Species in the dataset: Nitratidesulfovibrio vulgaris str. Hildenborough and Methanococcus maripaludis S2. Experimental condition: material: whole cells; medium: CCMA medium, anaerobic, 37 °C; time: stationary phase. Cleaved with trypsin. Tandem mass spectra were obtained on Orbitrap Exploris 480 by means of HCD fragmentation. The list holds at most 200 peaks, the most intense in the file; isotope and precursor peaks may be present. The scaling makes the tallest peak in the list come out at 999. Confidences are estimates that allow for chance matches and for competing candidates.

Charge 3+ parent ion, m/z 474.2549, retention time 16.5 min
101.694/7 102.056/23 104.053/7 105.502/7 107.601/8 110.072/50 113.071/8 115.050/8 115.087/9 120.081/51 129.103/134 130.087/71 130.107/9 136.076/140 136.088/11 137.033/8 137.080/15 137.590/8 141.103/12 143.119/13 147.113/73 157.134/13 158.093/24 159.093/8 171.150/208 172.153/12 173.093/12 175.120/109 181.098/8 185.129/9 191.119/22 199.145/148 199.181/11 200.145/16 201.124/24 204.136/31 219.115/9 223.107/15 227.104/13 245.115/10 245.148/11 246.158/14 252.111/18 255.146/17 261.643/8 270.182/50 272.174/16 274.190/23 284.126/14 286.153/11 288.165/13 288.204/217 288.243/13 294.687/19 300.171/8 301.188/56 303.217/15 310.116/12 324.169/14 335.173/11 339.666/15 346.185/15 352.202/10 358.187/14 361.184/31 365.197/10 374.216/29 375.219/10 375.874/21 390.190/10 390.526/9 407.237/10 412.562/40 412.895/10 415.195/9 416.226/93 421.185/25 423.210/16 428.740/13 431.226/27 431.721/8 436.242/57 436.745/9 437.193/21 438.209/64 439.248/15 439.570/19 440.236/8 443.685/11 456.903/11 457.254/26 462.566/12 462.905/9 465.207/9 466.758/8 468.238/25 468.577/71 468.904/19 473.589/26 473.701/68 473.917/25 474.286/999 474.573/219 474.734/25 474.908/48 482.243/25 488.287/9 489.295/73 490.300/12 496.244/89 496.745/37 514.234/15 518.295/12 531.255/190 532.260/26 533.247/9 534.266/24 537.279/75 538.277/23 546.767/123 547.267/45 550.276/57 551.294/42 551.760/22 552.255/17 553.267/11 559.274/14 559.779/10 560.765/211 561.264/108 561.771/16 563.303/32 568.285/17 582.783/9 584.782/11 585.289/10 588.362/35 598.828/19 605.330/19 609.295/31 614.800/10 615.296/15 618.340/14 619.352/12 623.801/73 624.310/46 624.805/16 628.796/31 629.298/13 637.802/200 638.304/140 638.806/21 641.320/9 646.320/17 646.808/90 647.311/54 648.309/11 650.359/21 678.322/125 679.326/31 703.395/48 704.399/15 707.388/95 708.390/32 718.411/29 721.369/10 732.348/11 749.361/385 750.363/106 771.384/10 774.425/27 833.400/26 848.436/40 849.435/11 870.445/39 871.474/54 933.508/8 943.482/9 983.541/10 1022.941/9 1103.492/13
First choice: NAHNLPADVWKR (prob. 0.90)
Modified residues: none
Backbone bonds with an ion: 9 of 11
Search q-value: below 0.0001
Protein match: DNA-directed DNA polymerase (DVU_1194, Q72CT9)
Protein positions: 109-120
Taxon: Nitratidesulfovibrio vulgaris
Residues the ladder does not order: N1-A2, H3-N4
Marked peaks:
110.072  Imm-H
158.093  a2
159.093  Imm-W
175.120  y1
245.148  y3++
294.687  y4++
303.217  y2
324.169  b6++
352.202  y5++
412.562  y10+++
412.895  y10+++ isotope
436.242  y7++
436.745  y7++ isotope
437.193  b4
468.577  p-NH3+++
489.295  y3
490.300  y3 isotope
533.247  b5-NH3
550.276  b5
588.362  y4
618.340  y10++
703.395  y5
704.399  y5 isotope
774.425  y6
833.400  b8
871.474  y7